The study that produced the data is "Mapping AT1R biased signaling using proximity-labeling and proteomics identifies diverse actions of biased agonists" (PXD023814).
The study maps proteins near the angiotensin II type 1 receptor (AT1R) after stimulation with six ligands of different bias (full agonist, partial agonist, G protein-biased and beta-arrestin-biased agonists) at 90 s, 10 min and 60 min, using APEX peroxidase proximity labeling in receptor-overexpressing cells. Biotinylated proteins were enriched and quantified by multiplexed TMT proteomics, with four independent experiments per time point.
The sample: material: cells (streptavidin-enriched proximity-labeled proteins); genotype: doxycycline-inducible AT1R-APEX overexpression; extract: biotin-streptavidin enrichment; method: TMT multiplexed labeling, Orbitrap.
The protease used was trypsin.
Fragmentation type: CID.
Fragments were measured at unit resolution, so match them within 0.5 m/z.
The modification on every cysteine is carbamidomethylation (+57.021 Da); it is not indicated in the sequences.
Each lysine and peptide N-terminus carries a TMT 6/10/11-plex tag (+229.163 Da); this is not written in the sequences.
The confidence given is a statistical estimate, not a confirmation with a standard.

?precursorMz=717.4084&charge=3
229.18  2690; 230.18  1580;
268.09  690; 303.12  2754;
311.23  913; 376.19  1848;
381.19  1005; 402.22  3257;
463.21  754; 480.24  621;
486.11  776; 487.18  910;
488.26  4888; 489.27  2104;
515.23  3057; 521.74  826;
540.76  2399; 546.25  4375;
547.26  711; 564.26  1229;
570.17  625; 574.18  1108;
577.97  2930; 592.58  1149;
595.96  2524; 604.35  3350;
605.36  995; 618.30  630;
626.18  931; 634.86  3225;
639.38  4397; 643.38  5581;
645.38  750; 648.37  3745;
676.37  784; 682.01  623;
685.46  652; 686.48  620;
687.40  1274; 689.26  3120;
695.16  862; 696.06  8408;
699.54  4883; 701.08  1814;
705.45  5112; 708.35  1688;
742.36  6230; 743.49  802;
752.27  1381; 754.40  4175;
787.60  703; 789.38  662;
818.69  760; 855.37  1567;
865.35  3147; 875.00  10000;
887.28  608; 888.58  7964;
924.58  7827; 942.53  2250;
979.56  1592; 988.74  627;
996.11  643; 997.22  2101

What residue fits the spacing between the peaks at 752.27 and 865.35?
Gap: 113.08 | Match: leucine or isoleucine (L/I) | Residue mass: 113.08

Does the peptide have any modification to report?
No, none.

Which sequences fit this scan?
EVFFINTQSIVQLVQR (prob. 99%)

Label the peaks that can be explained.
ion	m/z
y2	303.12
y3	402.22
y4	515.23
b7++	540.76
b8-H2O++	595.96
b9-H2O++	639.38
y5	643.38
b9++	648.37
b10-H2O++	696.06
y6	742.36
y6 13C	743.49
b4	752.27
b11++	754.40
b12++	818.69
y7	855.37
b5	865.35
b13++	875.00
b14++	924.58
y8	942.53
b6 or b15-H2O++	979.56
b15++	988.74

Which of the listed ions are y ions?
y2, y3, y4, y5, y6, y7 and y8.